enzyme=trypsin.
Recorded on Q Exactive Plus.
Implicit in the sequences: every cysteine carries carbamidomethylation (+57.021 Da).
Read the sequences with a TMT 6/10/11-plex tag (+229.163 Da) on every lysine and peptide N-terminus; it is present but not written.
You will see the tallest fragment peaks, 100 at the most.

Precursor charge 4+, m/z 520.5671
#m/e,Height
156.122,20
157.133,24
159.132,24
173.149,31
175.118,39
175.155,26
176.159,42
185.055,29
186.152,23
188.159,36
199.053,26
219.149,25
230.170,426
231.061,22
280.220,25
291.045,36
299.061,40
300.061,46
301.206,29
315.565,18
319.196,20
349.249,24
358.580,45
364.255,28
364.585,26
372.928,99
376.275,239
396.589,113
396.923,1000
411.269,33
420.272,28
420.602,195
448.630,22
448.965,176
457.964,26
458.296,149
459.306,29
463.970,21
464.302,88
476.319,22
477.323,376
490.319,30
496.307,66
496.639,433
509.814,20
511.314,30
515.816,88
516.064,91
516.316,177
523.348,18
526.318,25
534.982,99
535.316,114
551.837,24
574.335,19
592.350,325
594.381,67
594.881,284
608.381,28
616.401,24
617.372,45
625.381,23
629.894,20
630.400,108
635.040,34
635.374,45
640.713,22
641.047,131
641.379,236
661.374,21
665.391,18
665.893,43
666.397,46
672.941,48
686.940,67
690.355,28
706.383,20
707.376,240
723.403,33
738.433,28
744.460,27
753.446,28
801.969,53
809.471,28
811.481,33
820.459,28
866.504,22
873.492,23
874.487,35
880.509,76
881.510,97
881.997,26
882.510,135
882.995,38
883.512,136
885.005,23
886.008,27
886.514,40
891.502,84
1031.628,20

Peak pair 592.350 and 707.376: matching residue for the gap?
Delta = 115.026; match: asparagine (N) with deamidation (residue mass 115.027).

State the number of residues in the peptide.
Peptide length = 10 residues.

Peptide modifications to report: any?
Yes, namely deamidation on N7.

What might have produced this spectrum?
1. KKEDALN(+0.98)DTK - 99%

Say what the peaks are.
230.170 intact tag
231.061 internal N(+0.98)D
315.565 b2^3+
358.580 b3^3+
376.275 y1
396.923 b4^3+
420.602 b5^3+
458.296 b6^3+
477.323 y2
496.639 b7^3+
516.064 prec-18^4+
516.316 prec-18^4+ isotope
534.982 b8^3+
535.316 b8^3+ isotope
574.335 y3-18
592.350 y3
594.881 b4^2+
630.400 b5^2+
686.940 b6^2+
690.355 y4-17
707.376 y4
744.460 b7^2+
801.969 b8^2+
820.459 y5
873.492 y6-18
891.502 y6